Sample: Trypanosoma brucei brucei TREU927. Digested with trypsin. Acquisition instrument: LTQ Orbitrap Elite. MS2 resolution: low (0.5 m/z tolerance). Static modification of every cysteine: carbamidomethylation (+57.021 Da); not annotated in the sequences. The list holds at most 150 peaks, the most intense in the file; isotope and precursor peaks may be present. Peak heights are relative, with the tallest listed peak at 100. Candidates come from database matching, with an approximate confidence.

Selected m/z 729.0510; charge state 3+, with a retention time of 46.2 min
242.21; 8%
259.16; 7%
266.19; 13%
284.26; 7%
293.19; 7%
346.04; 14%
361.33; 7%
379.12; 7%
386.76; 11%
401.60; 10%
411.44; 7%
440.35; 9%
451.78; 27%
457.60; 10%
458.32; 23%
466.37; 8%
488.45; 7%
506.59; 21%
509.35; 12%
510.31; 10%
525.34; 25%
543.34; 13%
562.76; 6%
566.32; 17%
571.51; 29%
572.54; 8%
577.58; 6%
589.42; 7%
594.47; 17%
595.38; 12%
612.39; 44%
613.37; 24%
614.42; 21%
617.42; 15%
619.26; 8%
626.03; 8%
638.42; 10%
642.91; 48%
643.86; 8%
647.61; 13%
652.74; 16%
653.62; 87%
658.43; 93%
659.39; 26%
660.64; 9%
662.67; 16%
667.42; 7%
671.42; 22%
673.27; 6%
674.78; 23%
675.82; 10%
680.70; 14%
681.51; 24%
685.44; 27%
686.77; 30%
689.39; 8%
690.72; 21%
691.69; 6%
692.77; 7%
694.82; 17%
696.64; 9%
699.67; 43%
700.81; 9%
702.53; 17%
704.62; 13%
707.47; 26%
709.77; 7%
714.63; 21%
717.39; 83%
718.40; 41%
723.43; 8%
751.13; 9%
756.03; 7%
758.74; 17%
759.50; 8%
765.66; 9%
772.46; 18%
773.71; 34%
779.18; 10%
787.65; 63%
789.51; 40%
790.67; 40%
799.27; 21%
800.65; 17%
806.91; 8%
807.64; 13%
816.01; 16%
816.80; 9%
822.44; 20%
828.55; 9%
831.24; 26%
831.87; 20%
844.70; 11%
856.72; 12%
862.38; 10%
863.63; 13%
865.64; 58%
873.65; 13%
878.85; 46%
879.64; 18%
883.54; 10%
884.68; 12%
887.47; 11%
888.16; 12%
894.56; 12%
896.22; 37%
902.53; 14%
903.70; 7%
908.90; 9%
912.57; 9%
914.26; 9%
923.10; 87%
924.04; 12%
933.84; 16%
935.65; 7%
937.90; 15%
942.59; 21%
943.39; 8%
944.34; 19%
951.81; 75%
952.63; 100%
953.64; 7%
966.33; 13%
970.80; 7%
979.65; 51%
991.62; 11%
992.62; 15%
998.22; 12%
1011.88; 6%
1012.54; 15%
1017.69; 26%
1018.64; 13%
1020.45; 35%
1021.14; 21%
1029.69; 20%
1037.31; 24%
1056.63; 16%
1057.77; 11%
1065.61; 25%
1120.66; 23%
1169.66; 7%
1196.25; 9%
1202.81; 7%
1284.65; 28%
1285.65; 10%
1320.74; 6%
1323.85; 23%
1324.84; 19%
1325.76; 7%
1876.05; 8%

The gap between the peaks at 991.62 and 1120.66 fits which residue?
The observed gap, 129.04, agrees with the residue mass of glutamate (E), 129.04.

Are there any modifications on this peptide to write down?
No, nothing to report.

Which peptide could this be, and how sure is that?
1. RVFADIYSLEEHLSLQHK	99%

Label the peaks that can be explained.
  284.26 y2
  525.34 y4
  612.39 y5
  991.62 y8
  1120.66 y9
  617.42 y10^2+
  1320.74 y11
  799.27 y13^2+
  856.72 y14^2+
  589.42 b5
  702.53 b6
  865.64 b7
  952.63 b8
  1065.61 b9
  1323.85 b11
  662.67 b11^2+
  787.65 b13^2+
  831.24 b14^2+
  887.47 b15^2+
  951.81 b16^2+
  1020.45 b17^2+
  266.19 y2-18
  594.47 y5-18
  685.44 b6-17
  935.65 b8-17
  653.62 b11-18^2+
  878.85 b15-18^2+
  571.51 y14^3+ or b5-18
  723.43 parent-18^3+
  613.37 y5 isotope
  953.64 b8 isotope
  1324.84 b11 isotope

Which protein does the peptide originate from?
REH2-associated factor 1 (H2F1, Q585P3), residues 413 to 430.

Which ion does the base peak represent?
The ion b8 accounts for m/z 952.63: the first 8 residues (RVFADIYS), charge 1+.

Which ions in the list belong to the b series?
b5, b6, b7, b8, b9, b11, b13, b14, b15, b16 and b17.

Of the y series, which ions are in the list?
y2, y4, y5, y8, y9, y10, y11, y13 and y14.